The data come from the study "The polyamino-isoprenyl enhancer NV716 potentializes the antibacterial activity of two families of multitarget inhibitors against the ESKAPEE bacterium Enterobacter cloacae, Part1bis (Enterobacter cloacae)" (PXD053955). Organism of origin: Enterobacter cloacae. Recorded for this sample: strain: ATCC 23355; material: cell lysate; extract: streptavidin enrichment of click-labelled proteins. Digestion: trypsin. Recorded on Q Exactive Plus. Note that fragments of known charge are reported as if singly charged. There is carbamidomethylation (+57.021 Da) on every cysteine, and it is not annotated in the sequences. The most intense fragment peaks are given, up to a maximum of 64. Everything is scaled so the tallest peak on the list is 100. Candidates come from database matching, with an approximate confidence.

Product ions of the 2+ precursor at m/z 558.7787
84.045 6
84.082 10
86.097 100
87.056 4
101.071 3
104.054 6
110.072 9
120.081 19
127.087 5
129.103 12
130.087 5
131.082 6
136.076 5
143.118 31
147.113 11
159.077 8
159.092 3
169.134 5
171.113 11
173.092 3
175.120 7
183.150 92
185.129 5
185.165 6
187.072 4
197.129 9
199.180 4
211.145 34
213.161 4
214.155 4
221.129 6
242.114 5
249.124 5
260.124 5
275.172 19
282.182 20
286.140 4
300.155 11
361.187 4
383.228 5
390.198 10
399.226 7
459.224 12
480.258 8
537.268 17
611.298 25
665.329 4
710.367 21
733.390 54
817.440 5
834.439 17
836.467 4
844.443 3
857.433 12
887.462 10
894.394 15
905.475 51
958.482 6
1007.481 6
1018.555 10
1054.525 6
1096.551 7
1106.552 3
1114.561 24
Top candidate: SATFVMAFSR (near certain)
Modified residues: none | Monoisotopic mass: 1115.5434 Da | Mass error: -0.5 ppm | Share of listed intensity explained: 15% | Cleavages seen: 6 of 9 | Protein match: 2-(1,2-epoxy-1,2-dihydrophenyl)acetyl-CoA isomerase (paaB, A0A7H8UHF3) | Residues: 128-137 | Residues whose order the peaks leave open: S1-A2, A7-S9
Assignments: y5 at 611.298 | y6 at 710.367 | Imm-F at 120.081 | y7 at 857.433 | b2 at 159.077 | y4 at 480.258 | y1 at 175.120 | a2 at 131.082 | Imm-M at 104.054 | y8 at 958.482 | b3 at 260.124 | b3-H2O at 242.114